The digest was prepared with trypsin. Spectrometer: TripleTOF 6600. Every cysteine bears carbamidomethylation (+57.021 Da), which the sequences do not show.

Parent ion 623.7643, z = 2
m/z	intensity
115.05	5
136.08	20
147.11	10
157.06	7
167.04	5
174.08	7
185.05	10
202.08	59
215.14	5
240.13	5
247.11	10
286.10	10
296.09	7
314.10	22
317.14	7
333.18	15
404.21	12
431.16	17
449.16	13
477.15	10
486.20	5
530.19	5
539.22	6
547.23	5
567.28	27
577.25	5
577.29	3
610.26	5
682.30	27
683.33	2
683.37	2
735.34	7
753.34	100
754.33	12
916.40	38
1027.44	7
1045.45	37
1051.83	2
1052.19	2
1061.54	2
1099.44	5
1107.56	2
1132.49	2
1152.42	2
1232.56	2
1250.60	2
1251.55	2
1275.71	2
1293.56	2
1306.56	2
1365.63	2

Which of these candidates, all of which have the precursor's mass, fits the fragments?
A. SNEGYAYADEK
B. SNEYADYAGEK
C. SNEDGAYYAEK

The answer is SNEYADYAGEK, option B. Matching b and y ions: 4 for A, 9 for B and 4 for C.

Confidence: 99%
Annotated peaks: immonium Y = 136.08, y1 = 147.11, b2 = 202.08, b3-NH3 = 314.10, y3 = 333.18, y4 = 404.21, b4-NH3 = 477.15, y5 = 567.28, y6 = 682.30, y7-H2O = 735.34, y7 = 753.34, y8 = 916.40, y9-H2O = 1027.44, y9 = 1045.45